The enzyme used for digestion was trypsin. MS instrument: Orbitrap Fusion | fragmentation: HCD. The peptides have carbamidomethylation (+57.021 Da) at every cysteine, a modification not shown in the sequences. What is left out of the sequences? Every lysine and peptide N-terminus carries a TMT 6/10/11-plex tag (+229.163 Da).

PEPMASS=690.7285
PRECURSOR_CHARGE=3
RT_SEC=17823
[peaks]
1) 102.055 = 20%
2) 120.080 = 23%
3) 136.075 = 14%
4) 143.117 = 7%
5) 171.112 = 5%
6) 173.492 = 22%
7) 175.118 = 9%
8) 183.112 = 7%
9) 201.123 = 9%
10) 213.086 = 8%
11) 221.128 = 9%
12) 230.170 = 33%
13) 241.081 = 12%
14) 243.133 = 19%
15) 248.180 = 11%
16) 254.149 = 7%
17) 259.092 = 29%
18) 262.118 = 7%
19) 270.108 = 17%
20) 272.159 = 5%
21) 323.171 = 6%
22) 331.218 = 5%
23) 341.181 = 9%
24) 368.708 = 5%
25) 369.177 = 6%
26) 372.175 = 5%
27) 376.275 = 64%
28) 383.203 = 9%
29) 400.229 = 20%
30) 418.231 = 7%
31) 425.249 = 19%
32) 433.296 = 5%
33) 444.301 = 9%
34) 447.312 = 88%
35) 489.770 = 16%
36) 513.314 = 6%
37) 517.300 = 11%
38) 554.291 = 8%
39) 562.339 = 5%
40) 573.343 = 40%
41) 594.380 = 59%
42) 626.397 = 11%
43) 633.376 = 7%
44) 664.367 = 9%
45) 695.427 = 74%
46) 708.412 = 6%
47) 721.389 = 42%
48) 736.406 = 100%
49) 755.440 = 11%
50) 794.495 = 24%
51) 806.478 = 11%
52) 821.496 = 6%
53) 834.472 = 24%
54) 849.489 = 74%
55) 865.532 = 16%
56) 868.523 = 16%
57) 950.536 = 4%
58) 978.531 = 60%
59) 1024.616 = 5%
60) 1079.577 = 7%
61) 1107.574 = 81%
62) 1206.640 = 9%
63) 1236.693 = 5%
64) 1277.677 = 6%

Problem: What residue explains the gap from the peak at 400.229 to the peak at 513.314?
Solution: Measured gap 113.085 versus residue mass 113.084: a match to leucine or isoleucine (L/I).

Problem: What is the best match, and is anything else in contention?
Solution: GMVFGIPDGVLELIPQR (99%)

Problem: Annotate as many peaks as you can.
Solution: 102.055: E immonium; 120.080: F immonium; 175.118: y1; 230.170: intact tag; 383.203: y3-NH3; 400.229: y3; 418.231: b2; 513.314: y4; 517.300: b3; 626.397: y5; 664.367: b4; 721.389: b5; 755.440: y6; 806.478: a6; 834.472: b6; 868.523: y7; 1024.616: y9; 1236.693: y11

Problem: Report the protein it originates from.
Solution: Basement membrane-specific heparan sulfate proteoglycan core protein (A0A481BCW8), residues 489 to 505; number of other genes with the same peptide: 14.

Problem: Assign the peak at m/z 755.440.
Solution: mz=755.440; ion=y6; description=the last 6 residues (ELIPQR), charge 1+

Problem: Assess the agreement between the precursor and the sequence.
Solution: Using the theoretical m/z of 690.7255, one obtains an error of +4.4 ppm.

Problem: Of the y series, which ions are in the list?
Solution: y1, y3, y4, y5, y6, y7, y9 and y11.